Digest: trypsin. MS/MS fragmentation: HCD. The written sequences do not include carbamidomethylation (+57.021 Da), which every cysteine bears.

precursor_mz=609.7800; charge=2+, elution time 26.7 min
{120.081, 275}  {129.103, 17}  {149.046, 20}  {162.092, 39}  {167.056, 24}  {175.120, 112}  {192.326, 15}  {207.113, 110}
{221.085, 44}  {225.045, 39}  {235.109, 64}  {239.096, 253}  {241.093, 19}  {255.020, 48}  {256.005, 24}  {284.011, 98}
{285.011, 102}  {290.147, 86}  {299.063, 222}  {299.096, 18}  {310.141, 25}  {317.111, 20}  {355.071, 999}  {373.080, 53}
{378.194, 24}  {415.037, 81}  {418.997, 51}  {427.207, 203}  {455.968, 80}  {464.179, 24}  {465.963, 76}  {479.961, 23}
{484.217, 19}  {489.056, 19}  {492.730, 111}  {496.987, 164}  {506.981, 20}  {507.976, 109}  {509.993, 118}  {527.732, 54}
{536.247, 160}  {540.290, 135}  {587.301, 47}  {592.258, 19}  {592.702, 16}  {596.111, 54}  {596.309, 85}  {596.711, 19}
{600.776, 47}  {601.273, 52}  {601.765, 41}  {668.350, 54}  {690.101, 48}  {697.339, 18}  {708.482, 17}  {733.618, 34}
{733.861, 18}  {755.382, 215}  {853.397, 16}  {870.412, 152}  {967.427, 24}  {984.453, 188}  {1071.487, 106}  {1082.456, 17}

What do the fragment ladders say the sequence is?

For the precursor at m/z 609.7800 in charge state 2+, the neutral mass is 1217.545 Da.

y series, C-terminal residue first, counted from water plus a proton (19.018):
y1 175.120: +156.102 = R
y2 290.147: +115.027 = D
y3 427.207: +137.060 = H
y4 540.290: +113.083 = L/I
y5 668.350: +128.060 = Q
y6 755.382: +87.032 = S
y7 870.412: +115.030 = D
y8 984.453: +114.041 = N
y9 1071.487: +87.034 = S
Whole peptide (MH+) minus the last y ion: 147.07 = F

Series: b; read from: N-terminus; start: a proton (1.007):
b2 235.109: +234.102 = a gap (could be A + Y, or F + S, or H + P, in either order)
b4 464.179: +229.070 = a gap (could be D + N, in either order)

The peptide comes out as FSNDSQLHDR, calculated mass 1217.543 Da. Telling L from I takes more than these masses.

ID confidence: 99%
Ion assignments: immonium F (120.081) | y6 (755.382) | y3 (427.207) | y8 (984.453) | y9++ (536.247) | y7 (870.412) | y4 (540.290) | y1 (175.120) | y8++ (492.730) | a2 (207.113) | y9 (1071.487) | y2 (290.147) | b2 (235.109) | y9-NH3++ (527.732) | y5 (668.350) | p-NH3++ (601.273) | p-H2O++ (600.776) | y6++ (378.194) | b4 (464.179) | y8-NH3 (967.427) | int(SND) (317.111) | y8-NH3++ (484.217)